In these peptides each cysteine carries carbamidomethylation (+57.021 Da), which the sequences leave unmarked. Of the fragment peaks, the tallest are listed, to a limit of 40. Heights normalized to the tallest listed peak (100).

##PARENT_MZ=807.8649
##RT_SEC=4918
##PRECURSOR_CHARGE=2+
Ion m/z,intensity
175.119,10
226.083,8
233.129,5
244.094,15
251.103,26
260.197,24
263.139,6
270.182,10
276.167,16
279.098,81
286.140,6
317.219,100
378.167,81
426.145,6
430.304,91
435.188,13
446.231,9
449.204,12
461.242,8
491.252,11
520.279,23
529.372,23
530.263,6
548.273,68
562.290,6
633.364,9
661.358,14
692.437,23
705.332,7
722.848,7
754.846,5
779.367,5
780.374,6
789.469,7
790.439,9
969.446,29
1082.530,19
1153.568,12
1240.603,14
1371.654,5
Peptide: ENMSALYTWQDTR - 99%
Molecular formula: C69H103N19O24S; Monoisotopic mass: 1613.7144 Da; Explained intensity: 16%; Bonds covered: 8 of 12; Source protein: Sedoheptulokinase (101739194, A0A8R2AKZ8); Location: 115-127; Organism: Bombyx mori; Order taken from the database: E1-N2, Y7-T8, W9-D11
Ions assigned:
- y1+, 175.119
- y2+, 276.167
- y5+, 705.332
- y7+, 969.446
- y8+, 1082.530
- y9+, 1153.568
- y10+, 1240.603
- b2+, 244.094
- b2-H2O+, 226.083

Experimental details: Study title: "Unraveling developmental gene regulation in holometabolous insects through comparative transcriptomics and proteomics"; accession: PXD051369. Species of origin: Bombyx mori. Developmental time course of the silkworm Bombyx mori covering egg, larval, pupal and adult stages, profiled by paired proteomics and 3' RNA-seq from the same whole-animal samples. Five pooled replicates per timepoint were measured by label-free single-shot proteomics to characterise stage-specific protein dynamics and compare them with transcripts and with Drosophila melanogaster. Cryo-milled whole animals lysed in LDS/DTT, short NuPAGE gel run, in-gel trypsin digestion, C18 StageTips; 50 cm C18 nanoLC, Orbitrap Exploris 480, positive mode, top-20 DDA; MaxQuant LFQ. Conditions of this sample: material: whole animal; time: pupa, day 3 post-pupation; stage: pupa. Proteins were subjected to digestion with trypsin. The instrument was Orbitrap Exploris 480, and the fragmentation method was HCD.